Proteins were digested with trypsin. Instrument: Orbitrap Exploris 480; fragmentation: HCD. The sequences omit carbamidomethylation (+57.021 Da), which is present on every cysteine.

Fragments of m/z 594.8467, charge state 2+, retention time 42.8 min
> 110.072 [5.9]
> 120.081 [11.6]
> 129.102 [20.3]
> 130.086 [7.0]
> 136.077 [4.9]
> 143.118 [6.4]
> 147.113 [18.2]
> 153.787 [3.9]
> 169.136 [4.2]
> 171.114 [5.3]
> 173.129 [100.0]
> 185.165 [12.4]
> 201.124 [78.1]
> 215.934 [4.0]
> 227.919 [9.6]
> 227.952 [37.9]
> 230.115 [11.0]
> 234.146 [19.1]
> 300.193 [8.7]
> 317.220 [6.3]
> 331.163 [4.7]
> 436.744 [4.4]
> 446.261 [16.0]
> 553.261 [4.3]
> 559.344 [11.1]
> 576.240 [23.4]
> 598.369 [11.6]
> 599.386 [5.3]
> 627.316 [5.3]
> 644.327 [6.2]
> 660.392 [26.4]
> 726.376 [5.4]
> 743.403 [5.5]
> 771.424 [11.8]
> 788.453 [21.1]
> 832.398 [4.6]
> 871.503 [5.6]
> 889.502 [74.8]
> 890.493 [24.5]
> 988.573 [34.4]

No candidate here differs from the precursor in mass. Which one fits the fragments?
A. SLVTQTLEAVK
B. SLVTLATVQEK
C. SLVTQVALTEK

Answer: A (SLVTQTLEAVK). The matched b and y ions number 10 for A, 6 for B and 7 for C.

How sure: 0.99
Identified fragments: 129.102 y1-H2O, 130.086 y1-NH3, 143.118 int(AV-CO), 147.113 y1, 171.114 int(AV), 173.129 a2, 201.124 b2, 230.115 int(TQ), 300.193 b3, 317.220 y3, 331.163 int(TQT), 436.744 y8-NH3^2+, 446.261 y4, 559.344 y5, 660.392 y6, 771.424 y7-NH3, 788.453 y7, 871.503 y8-H2O, 889.502 y8, 988.573 y9